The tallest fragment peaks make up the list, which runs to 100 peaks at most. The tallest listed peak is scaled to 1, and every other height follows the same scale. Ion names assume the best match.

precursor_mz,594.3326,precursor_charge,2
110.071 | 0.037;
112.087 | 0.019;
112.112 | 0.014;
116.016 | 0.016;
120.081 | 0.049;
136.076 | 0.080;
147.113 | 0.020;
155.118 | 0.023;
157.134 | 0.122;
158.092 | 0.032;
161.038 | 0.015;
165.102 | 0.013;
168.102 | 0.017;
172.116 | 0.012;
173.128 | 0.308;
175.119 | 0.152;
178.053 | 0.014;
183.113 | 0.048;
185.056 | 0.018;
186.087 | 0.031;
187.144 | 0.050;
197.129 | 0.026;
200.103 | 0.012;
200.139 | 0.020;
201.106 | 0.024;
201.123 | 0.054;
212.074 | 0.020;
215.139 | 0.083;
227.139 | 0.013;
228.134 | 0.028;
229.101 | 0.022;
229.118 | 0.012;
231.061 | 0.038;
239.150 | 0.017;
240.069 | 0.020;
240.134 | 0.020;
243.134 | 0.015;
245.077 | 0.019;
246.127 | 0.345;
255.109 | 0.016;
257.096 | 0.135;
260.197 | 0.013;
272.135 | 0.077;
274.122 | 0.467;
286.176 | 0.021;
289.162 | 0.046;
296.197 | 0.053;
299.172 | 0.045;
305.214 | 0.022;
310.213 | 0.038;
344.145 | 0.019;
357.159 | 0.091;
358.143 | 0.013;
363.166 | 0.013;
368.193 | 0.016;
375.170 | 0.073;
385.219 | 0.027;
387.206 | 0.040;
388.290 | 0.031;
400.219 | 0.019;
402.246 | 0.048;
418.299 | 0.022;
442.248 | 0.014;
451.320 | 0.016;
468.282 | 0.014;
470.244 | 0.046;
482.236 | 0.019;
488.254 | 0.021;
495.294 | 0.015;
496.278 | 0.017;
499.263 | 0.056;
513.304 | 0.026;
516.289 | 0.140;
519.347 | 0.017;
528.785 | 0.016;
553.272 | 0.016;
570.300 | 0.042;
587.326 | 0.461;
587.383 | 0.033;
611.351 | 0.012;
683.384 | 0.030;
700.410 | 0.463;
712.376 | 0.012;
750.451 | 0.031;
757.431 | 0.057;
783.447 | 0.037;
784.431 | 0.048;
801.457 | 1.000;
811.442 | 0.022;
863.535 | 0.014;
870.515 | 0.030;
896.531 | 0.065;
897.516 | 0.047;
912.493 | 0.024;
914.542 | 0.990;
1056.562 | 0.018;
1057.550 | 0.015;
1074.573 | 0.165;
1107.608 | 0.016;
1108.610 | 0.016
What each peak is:
ion	m/z
y1	175.119
y2	289.162
y3	402.246
y4	516.289
y5	587.326
y6	700.410
y7	801.457
y8	914.542
y9	1074.573
b2	274.122
b3	387.206
b4	488.254
y1-17	158.092
y2-17	272.135
y3-17	385.219
y4-17	499.263
y5-17	570.300
y6-17	683.384
y7-18	783.447
y7-17	784.431
y8-18	896.531
y8-17	897.516
y9-18	1056.562
y9-17	1057.550
y9-18^2+	528.785
b4-18	470.244
a2	246.127
int. AN	186.087
int. LT-28	187.144
int. LT-18	197.129
int. NL-28	200.139
int. LT	215.139
int. NL	228.134
int. TLA	286.176
int. LAN	299.172
int. C(cam)LT-18	357.159
int. C(cam)LT	375.170
int. TLAN	400.219
immonium R-17	112.087
Matches:
* LC(cam)LTLANLNR | confident, 99%
Mods: carbamidomethylation on C2
Chemical formula: C50H90N16O15S
Calculated mass: 1186.6492 Da
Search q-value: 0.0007
Source protein: Peroxisomal membrane protein 11A (Pex11a, Q9Z211)
Location: 84-93
Species: Mus musculus
Order taken from the database: none

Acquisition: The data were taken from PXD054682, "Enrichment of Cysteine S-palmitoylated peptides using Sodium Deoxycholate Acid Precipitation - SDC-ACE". Organisms in this study: Acyrthosiphon pisum and Mus musculus. The study introduces SDC-ACE, an enrichment method for S-palmitoylated peptides based on their co-precipitation with sodium deoxycholate under acidic conditions. It is applied to mouse brain, to six mouse tissues compared by TMTpro labelling, and to brains of diabetic db/db mice versus wild type. The sample: material: tissue membrane protein fraction (pooled TMT mix of six tissues); tmt channels: kidney, heart, brain, liver, brown adipose tissue, white adipose tissue (2 replicates each), tissue mixture; extract: SDC-ACE enriched de-palmitoylated peptides; method: TMTpro labelling, high pH RP fractionation, Orbitrap Exploris 480, HCD; fraction: high pH fraction 04. The proteins were cleaved with trypsin. The technique used to fragment the peptides was HCD.